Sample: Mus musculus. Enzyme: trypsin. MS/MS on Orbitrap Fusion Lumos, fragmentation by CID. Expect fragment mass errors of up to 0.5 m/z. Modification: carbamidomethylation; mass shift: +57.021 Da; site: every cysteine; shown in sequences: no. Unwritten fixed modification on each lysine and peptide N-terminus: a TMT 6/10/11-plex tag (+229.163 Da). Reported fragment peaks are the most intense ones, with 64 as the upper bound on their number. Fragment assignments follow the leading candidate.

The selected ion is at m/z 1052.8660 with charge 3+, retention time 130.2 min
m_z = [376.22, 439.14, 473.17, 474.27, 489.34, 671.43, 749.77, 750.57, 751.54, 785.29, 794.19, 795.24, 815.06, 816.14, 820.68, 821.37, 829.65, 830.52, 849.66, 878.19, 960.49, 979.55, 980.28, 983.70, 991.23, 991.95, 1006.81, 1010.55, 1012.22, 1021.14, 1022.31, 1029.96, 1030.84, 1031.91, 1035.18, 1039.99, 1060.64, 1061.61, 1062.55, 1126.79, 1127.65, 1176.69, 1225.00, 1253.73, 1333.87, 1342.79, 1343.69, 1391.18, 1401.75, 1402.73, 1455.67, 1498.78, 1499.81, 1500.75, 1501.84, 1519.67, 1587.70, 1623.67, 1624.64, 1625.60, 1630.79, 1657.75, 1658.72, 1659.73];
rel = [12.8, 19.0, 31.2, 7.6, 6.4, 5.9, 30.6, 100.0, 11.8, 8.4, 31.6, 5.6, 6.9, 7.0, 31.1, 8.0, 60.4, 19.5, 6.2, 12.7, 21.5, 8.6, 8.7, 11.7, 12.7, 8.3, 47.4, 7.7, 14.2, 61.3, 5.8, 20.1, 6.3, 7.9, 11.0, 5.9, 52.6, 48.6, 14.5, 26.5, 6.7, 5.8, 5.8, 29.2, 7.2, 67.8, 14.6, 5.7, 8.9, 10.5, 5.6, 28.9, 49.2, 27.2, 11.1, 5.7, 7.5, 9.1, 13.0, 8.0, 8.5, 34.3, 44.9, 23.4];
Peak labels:
  376.22 y1
  489.34 y2
  849.66 y5
  1060.64 y7
  1401.75 y10
  1498.78 y11
  473.17 b3
  671.43 b11++
  1499.81 b13
  794.19 b14++
  1657.75 b15
  829.65 b15++
  878.19 b16++
  991.23 b18++
  750.57 y4 or b13++
  474.27 b3 iso1
  1500.75 b13 iso1
Likeliest peptide: AGDGRPCPTAESASAPPEDPNVNFLK isolated at M+1 (prob. 80%)
Neutral mass: 3155.576 Da (M+1 peak)